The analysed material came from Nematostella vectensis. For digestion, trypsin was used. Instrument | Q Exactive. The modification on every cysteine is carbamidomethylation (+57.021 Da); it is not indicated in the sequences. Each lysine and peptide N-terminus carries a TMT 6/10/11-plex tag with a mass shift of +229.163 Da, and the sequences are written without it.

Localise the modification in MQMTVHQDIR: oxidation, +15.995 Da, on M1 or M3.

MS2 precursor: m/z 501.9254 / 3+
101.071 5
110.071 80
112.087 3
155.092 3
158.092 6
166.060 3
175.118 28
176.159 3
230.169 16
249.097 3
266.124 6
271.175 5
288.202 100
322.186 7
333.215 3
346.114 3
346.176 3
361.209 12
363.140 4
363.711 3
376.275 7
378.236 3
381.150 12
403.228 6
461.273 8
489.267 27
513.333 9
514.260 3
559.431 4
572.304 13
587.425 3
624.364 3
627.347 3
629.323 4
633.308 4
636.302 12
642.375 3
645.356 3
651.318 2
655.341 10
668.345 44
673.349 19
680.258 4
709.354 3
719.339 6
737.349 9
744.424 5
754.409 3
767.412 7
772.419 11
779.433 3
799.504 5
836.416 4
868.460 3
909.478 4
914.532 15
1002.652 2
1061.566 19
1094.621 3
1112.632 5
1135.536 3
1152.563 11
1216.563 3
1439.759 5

The evidence from b(1) at 361.209 and b(2) at 489.267 fits M3 and not M1. Modified at M3: MQM[Oxidation]TVHQDIR.

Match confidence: confident, 99%
What each peak is: y(1) (175.118), y(2) (288.202), y(3) (403.228), y(5) (668.345), y(6) (767.412), y(7) (868.460), b(1) (361.209), b(2) (489.267), b(3) (636.302), b(4) (737.349), b(5) (836.416), b(8) (1216.563), y(1)-NH3 (158.092), y(2)-NH3 (271.175), y(4)-NH3 (514.260), y(5)-NH3 (651.318), b(3)-CH4SO (572.304), b(4)-CH4SO (673.349), b(4)-H2O (719.339), b(5)-CH4SO (772.419), b(6)-CH4SO (909.478), b(8)-CH4SO (1152.563), a(1) (333.215), a(2) (461.273), a(4) (709.354), int(HQ) (266.124), int(HQD) (381.150), imm(Q) (101.071), imm(H) (110.071), imm(R-NH3) (112.087), whole tag (230.169)